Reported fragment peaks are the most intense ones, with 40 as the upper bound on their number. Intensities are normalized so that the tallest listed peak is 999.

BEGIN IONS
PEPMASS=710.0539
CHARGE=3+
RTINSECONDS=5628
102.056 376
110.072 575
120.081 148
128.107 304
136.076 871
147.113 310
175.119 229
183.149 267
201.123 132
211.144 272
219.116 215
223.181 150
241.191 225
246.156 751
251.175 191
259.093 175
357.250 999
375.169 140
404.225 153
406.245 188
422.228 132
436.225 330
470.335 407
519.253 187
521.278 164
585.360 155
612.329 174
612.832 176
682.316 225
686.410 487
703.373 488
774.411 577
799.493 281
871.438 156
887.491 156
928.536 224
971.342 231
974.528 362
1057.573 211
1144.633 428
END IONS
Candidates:
1) (ac)-ILHVDNHIGISIAGLTADAR 0.75
2) another sequence or form 0.25
What each peak is:
246.156 y(2)
774.411 y(8)
110.072 imm. H
703.373 y(7)
1144.633 y(12)
974.528 y(10)
436.225 b(7)++
128.107 a(1)
175.119 y(1)
241.191 a(2)
251.175 b(2)-H2O
406.245 b(3)
612.832 b(11)-H2O++ isotope
612.329 b(11)-H2O++
521.278 b(9)++
871.438 b(7)
887.491 y(9)
201.123 internal IS

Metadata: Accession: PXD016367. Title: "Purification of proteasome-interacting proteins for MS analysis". Origin (species): Homo sapiens. Conditions of this sample: strain: HCT116; material: cells; genotype: PSMD6-EGFP-3xFLAG knock-in (homozygous); treatment: formaldehyde cross-linking 0.2%; extract: anti-FLAG pull-down, FLAG peptide elution. Proteolysis was carried out with trypsin. The spectra come from Q Exactive, and fragmentation was by HCD.